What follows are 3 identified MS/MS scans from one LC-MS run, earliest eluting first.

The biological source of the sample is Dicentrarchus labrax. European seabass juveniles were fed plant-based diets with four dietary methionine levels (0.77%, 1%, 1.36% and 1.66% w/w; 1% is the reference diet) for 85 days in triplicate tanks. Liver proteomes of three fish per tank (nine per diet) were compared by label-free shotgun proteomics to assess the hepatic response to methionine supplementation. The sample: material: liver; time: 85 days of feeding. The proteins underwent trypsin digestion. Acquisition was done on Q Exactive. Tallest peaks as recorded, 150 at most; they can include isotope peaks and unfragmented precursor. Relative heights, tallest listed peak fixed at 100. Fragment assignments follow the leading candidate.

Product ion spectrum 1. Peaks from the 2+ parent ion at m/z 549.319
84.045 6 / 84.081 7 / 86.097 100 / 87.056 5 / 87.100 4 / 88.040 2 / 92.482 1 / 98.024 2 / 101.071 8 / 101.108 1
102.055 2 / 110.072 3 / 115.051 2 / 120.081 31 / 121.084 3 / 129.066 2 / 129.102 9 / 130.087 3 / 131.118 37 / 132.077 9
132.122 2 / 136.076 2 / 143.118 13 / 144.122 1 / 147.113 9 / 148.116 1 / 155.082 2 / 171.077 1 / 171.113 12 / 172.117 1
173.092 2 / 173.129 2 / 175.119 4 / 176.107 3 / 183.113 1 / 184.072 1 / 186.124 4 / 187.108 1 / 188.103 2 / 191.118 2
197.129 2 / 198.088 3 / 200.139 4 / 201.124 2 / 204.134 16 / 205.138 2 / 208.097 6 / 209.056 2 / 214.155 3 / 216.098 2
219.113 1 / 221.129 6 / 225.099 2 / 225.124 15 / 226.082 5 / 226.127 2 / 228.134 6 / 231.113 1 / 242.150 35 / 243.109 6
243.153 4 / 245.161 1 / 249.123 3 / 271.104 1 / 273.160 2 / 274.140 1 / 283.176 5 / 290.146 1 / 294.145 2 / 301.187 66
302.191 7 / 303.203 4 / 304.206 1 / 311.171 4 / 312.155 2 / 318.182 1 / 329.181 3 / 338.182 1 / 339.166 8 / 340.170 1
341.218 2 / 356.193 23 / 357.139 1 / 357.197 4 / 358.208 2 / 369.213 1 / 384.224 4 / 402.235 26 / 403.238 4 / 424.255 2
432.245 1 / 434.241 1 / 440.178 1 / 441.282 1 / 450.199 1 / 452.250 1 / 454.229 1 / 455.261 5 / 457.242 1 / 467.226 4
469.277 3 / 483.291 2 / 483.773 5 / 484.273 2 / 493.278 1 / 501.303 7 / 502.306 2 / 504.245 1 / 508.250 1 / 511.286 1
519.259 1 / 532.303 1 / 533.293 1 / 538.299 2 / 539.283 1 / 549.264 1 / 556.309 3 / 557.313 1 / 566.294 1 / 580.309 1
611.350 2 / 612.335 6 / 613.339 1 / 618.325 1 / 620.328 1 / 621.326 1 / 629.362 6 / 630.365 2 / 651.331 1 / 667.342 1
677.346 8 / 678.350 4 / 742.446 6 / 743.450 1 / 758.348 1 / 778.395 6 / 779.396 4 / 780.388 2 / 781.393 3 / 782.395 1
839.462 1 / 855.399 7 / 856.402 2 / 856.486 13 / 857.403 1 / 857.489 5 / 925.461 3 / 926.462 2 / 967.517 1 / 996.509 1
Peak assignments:
y1	147.11
y2	204.13
y3	301.19
y4	402.24
y5	501.30
y6	629.36
y7	742.45
y8	856.49
b2	242.15
b3	356.19
b4	469.28
y1-H2O	129.10
y1-NH3	130.09
y2-H2O	186.12
y2-NH3	187.11
y3-H2O	283.18
y4-H2O	384.22
y5-H2O	483.29
y6-H2O	611.35
y6-NH3	612.34
y8-NH3	839.46
y9-NH3	967.52
y9-H2O²⁺	483.77
b2-NH3	225.12
b3-H2O	338.18
b3-NH3	339.17
b4-NH3	452.25
b5-NH3	580.31
a2	214.16
a4	441.28
int PG	155.08
int VT-CO	173.13
int VT-H2O	183.11
int NL-CO	200.14
int VT	201.12
int NL	228.13
int QN	243.11
int QVT-H2O	311.17
int QVT	329.18
int LQV	341.22
int NLQV	455.26
imm. Q-NH3	84.05
imm. K-NH3	84.08
imm. L/I	86.10
imm. N	87.06
imm. Q	101.07
imm. K	101.11
imm. L/I 13C	87.10
y1 13C	148.12
y2 13C	205.14
b2-NH3 13C	226.13
b2 13C	243.15
y3 13C	302.19
b3-NH3 13C	340.17
b3 13C	357.20
y4 13C	403.24
y9-H2O²⁺ 13C	484.27
y5 13C	502.31
y6-NH3 13C	613.34
y6 13C	630.37
y7 13C	743.45
y8 13C	857.49
Plausible peptides:
1. LQNLQVTPGK | 99%
Molecular formula: C48H84N14O15 | Backbone bonds with an ion: 8 of 9 | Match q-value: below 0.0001 | Measured neutral mass: 1096.623 Da
Likely co-fragmented peptide: VAFTGSTEVGK [z=2] - b2 171.11, y3 303.20, b3 318.18, y4 432.25, y5 533.29, y6 620.33, y7 677.35, y8 778.40, y9 925.46

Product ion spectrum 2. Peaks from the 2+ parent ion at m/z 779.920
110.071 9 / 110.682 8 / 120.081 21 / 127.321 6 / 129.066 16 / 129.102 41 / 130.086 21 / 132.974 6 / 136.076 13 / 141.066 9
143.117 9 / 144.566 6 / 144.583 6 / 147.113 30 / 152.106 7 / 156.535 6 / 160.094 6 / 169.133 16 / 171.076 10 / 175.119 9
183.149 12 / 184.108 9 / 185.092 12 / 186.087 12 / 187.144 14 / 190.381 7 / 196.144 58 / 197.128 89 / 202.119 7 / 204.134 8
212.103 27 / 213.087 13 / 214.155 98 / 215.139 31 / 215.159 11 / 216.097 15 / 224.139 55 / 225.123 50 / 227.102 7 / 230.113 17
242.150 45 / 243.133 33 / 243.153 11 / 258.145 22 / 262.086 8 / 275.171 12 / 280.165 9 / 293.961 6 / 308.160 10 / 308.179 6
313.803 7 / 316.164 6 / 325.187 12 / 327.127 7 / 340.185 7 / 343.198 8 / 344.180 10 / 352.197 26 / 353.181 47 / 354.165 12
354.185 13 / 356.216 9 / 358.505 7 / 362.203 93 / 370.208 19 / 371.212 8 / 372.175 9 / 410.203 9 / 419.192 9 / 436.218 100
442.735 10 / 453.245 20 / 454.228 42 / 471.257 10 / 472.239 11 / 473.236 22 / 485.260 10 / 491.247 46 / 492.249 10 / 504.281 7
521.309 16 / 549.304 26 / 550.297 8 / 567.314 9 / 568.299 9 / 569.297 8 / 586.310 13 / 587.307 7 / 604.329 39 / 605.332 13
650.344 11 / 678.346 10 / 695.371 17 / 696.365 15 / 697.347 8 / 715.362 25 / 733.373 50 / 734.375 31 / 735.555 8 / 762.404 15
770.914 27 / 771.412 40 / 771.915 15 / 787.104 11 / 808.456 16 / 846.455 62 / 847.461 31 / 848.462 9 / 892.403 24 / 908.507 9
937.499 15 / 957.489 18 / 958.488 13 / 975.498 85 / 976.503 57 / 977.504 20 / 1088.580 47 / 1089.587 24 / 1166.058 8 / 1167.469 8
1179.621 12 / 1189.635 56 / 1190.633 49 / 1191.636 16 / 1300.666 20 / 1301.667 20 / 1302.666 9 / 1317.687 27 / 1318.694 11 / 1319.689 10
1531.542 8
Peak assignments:
y1	147.11
y2	275.17
y3	362.20
y4	491.25
y5	604.33
y6	733.37
y7	846.46
y8	975.50
y9	1088.58
y10	1189.64
y11	1317.69
b2	242.15
b3	370.21
b4	471.26
y1-H2O	129.10
y1-NH3	130.09
y2-NH3	258.15
y4-H2O	473.24
y6-H2O	715.36
y8-H2O	957.49
y11-NH3	1300.67
y11-H2O²⁺	650.34
b2-H2O	224.14
b2-NH3	225.12
b3-H2O	352.20
b3-NH3	353.18
b4-H2O	453.25
b4-NH3	454.23
b5-NH3	567.31
b6-H2O	695.37
b7-H2O	808.46
b8-H2O	937.50
b10-H2O	1179.62
a2	214.16
precursor-H2O²⁺	770.91
precursor-NH3²⁺	771.41
int TL-CO	187.14
int TL-H2O	197.13
int QT-CO	202.12
int QT-H2O	212.10
int TL	215.14
int SQ	216.10
int QT	230.11
int LE	243.13
int LQT-H2O	325.19
int LQT	343.20
int TLE	344.18
int EIE-H2O	354.17
int LEI	356.22
int EIE	372.18
int QTLE	472.24
int LEIE	485.26
a2 13C	215.16
b2 13C	243.15
b3-NH3 13C	354.19
b3 13C	371.21
y4 13C	492.25
y5 13C	605.33
y6 13C	734.38
precursor-NH3²⁺ 13C	771.92
y7 13C	847.46
y7 13C2	848.46
y8-H2O 13C	958.49
y8 13C	976.50
y8 13C2	977.50
y9 13C	1089.59
y10 13C	1190.63
y10 13C2	1191.64
y11-NH3 13C	1301.67
y11-NH3 13C2	1302.67
y11 13C	1318.69
y11 13C2	1319.69
Plausible peptides:
1. QLQTLEIELESQK | 99%
Molecular formula: C67H115N17O25 | Backbone bonds with an ion: 11 of 12 | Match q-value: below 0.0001 | Measured neutral mass: 1557.825 Da

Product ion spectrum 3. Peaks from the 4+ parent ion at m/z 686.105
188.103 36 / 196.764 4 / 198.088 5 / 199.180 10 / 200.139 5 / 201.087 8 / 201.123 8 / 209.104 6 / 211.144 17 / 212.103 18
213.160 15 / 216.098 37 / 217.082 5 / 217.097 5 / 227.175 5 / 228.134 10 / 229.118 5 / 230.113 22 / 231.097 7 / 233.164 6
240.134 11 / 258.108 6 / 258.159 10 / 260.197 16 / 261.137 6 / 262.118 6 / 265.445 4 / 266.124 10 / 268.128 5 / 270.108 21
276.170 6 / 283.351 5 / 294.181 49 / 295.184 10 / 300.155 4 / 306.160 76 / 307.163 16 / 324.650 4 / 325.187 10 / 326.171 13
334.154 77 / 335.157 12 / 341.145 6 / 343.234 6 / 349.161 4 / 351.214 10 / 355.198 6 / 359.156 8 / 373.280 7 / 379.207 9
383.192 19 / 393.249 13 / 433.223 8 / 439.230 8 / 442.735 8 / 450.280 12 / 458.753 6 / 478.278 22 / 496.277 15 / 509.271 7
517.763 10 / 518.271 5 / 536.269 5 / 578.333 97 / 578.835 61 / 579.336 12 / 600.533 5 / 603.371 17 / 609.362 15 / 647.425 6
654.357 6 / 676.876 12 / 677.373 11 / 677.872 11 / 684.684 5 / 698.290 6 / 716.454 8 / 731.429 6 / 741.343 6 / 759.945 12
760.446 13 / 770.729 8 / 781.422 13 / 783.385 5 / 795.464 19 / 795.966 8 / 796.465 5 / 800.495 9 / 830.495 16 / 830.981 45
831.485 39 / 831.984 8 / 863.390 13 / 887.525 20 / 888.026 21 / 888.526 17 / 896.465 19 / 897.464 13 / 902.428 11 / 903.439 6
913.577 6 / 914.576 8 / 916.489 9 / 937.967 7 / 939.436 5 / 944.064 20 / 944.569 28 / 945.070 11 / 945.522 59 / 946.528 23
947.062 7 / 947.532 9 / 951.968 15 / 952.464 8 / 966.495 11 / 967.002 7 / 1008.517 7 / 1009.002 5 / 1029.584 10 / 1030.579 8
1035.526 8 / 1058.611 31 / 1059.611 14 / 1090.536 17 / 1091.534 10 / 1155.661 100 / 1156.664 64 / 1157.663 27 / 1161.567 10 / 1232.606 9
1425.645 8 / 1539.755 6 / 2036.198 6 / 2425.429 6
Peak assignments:
y2	294.18
y3	393.25
y7	781.42
y8	896.47
y10	1090.54
y11	1161.57
y12	1232.61
y15³⁺	536.27
b2	334.15
b3	433.22
y2-H2O	276.17
a2	306.16
y2 13C	295.18
a2 13C	307.16
b2 13C	335.16
y8 13C	897.46
y10 13C	1091.53
Plausible peptides:
1. FWVLGAHPNLNLFAAGHDSGMIVFK | 90%
Molecular formula: C130H189N33O31S | Backbone bonds with an ion: 10 of 24 | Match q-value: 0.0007 | Measured neutral mass: 2740.391 Da
Likely co-fragmented peptide: NTPLDNLTELLK [z=2] - b2 216.10, y2 260.20, y3 373.28, y5 603.37, y6 716.45, y7 830.50, y8 945.52, y9 1058.61, y10 1155.66